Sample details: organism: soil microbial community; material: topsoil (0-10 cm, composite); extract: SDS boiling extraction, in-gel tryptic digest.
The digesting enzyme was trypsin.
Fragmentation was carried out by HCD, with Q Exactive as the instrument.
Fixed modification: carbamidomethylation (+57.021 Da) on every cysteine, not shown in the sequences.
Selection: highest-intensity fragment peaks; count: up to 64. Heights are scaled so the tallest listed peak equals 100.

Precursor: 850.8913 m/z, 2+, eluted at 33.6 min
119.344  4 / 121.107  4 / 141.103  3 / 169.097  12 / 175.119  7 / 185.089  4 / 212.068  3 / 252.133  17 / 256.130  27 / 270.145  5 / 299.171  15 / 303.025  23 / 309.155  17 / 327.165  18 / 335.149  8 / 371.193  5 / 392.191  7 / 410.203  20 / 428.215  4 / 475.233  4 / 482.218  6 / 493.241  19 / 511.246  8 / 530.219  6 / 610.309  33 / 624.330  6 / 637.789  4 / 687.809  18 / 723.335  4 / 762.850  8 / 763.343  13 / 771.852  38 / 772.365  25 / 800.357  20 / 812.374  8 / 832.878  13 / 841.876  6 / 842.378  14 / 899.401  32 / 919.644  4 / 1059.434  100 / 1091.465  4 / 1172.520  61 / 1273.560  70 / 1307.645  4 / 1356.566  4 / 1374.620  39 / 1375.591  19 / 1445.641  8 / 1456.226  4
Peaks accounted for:
175.119  y(1) +R
335.149  y(2) +C
482.218  y(3) +F
610.309  y(4) +K
812.374  y(6) +SD
899.401  y(7) +S
1059.434  y(8) +C
530.219  y(8) 2+
1172.520  y(9) +I
1273.560  y(10) +T
1374.620  y(11) +T
687.809  y(11) 2+
1445.641  y(12) +A
723.335  y(12) 2+
771.852  y(13) 2+ +P
800.357  y(14) 2+ +G
256.130  b(3) +TGP
327.165  b(4) +A
428.215  b(5) +T
1091.465  b(11)
762.850  y(13)-H2O 2+
763.343  y(13)-NH3 2+
309.155  b(4)-H2O
410.203  b(5)-H2O
511.246  b(6)-H2O
624.330  b(7)-H2O
299.171  a(4)
841.876  prec-H2O 2+
842.378  prec-NH3 2+
141.103  internal PA-CO
169.097  internal PA
252.133  internal PAT-H2O
270.145  internal PAT
371.193  internal PATT
Shortlist:
1. TGPATTICSSDKFCR (0.99)
PTMs: only the fixed ones
Formula: C69H113N21O25S2
Precursor error: +1.3 ppm
Intensity explained: 82%
Cleavages seen: 13 of 14
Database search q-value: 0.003
Observed mass: 1699.768 Da
Order not fixed by the main ion series: S10-D11